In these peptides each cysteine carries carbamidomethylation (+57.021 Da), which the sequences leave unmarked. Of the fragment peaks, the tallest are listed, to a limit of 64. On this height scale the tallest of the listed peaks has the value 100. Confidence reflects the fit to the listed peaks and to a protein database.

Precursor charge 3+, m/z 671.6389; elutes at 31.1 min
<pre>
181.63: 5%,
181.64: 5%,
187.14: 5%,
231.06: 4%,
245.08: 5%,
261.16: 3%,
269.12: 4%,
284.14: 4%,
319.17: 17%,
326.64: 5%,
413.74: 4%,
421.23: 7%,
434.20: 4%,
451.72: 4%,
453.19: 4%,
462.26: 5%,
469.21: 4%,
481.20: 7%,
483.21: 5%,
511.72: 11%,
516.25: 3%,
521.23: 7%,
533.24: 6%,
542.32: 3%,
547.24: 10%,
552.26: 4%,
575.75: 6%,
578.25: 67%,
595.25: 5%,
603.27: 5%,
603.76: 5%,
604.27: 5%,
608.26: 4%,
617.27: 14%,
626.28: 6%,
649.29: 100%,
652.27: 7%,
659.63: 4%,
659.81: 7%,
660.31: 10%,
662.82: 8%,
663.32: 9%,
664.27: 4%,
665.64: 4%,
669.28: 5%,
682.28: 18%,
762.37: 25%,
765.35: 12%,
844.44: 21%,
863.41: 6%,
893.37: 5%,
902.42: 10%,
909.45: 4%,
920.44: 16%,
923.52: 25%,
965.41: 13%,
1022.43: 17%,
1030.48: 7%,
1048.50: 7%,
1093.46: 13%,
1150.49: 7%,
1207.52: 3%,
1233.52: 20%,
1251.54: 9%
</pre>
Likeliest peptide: DEVHGGSPWGAGTIAGSDGSR (0.99)
Modified residues: none | Formula: C83H125N27O32 | Calculated mass: 2011.8984 Da | Precursor mass error: -1.7 ppm | Bonds covered: 14 of 20 | Protein: Protoplast secreted protein 2 (PST2, Q12335) | Protein positions: 154-174 | Taxon: Saccharomyces cerevisiae | Measured neutral mass: 2011.895 Da | Cleavage: one end was not made by the enzyme
Interpreted peaks:
245.08	b2
284.14	int(PW)
319.17	y3
434.20	y4
451.72	y10-H2O²⁺
481.20	b4
483.21	b9²⁺
511.72	b10²⁺
521.23	y5
547.24	b11²⁺
575.75	b12²⁺
578.25	y6
595.25	b6
617.27	b13-H2O²⁺
626.28	b13²⁺
649.29	y7
664.27	b7-H2O
665.64	precursor-H2O³⁺
682.28	b7
762.37	y8
863.41	y9
902.42	y10-H2O
920.44	y10
965.41	b9
1022.43	b10
1030.48	y12-H2O
1048.50	y12
1093.46	b11
1150.49	b12
1233.52	b13-H2O
1251.54	b13

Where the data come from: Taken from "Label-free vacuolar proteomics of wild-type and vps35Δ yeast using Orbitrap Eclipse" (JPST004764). Derived from Saccharomyces cerevisiae. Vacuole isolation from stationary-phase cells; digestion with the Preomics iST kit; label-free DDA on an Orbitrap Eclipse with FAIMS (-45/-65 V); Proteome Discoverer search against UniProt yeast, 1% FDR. Experimental condition: strain: BY4741; material: isolated vacuoles; genotype: vps35 deletion; time: stationary phase. Proteins were proteolysed with trypsin. Which instrument and fragmentation? Orbitrap Eclipse and HCD.